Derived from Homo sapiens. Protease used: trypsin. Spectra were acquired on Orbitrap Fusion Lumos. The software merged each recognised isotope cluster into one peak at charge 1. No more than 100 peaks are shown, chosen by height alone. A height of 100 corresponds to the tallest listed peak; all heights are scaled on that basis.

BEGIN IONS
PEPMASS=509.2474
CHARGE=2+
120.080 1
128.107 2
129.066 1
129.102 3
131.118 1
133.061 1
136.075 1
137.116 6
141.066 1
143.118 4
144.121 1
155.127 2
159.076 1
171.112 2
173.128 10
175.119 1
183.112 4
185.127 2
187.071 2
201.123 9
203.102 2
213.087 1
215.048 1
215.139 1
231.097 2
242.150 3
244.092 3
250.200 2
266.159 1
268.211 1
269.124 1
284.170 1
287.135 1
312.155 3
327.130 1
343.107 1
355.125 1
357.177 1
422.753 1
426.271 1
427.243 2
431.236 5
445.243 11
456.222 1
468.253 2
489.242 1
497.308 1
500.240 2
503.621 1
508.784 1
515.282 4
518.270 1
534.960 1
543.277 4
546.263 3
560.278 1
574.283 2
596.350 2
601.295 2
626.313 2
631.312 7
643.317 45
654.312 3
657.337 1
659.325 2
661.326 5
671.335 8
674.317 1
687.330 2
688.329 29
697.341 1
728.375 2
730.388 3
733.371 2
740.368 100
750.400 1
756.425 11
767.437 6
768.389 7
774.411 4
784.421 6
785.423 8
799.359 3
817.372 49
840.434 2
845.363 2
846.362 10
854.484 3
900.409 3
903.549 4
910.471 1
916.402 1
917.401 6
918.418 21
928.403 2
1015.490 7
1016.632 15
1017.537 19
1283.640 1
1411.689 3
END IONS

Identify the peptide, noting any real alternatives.
1) VTEGGEPYR(+10) (confidence 99%)

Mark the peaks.
136.075 = immonium Y; 173.128 = a2; 183.112 = b2-H2O; 185.127 = y1; 201.123 = b2; 244.092 = int(EGG); 312.155 = b3-H2O; 445.243 = y3; 500.240 = parent-H2O++; 574.283 = y4; 631.312 = y5; 688.329 = y6; 799.359 = y7-H2O; 817.372 = y7; 900.409 = y8-H2O; 918.418 = y8

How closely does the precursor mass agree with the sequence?
Against the calculated m/z of 509.2474, the error is 0.0 ppm.

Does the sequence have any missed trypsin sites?
No missed cleavages.

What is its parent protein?
Neutral alpha-glucosidase AB (GANAB, Q14697), residues 270 to 278.

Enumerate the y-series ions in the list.
y1, y3, y4, y5, y6, y7 and y8.